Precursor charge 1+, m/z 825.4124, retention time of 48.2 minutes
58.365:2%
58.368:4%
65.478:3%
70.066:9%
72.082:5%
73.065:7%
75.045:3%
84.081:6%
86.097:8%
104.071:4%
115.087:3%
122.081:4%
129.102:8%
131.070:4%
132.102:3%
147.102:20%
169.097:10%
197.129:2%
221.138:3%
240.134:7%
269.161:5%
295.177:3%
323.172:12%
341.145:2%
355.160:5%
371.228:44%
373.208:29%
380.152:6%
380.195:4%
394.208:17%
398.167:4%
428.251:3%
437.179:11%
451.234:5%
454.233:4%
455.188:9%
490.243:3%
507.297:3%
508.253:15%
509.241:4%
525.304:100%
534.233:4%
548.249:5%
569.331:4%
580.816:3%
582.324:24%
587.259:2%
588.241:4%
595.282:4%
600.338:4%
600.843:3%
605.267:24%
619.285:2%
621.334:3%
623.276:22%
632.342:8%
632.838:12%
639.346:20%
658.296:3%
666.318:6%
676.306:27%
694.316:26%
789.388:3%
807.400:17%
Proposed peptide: GEGGPGPAAL, 0.99
Elemental formula: C35H56N10O13
Calculated monoisotopic mass: 824.4028 Da
Precursor mass error: +2.8 ppm
Explained intensity: 66%
Bond coverage: 7 of 9
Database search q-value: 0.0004
Protein match: 18S rRNA aminocarboxypropyltransferase (TSR3, Q9UJK0)
Residues: 47-56
Order taken from the database: G1-E2, P7-A8
What each peak is:
ion	m/z
imm(P)	70.066
imm(L/I)	86.097
y1	132.102
internal PA	169.097
internal PAA	240.134
internal PGPA	323.172
internal EGGP	341.145
y4	371.228
b5-H2O	380.152
internal PGPAA	394.208
b5	398.167
y5	428.251
b6-H2O	437.179
b6	455.188
y6	525.304
b7-H2O	534.233
y7	582.324
a8	595.282
b8-H2O	605.267
b8	623.276
y8	639.346
a9	666.318
b9-H2O	676.306
b9	694.316
prec-H2O	807.400

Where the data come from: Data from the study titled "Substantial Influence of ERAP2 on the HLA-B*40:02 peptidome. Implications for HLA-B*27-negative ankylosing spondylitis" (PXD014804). Sample organism: Homo sapiens. The sample: strain: HMy2.C1R transfected with HLA-B*40:02; material: B lymphoblastoid cells; extract: HLA class I-bound peptides (W6/32 immunoaffinity, acid elution). The workflow contained no protease digestion step. Acquisition details: instrument Q Exactive, fragmentation HCD.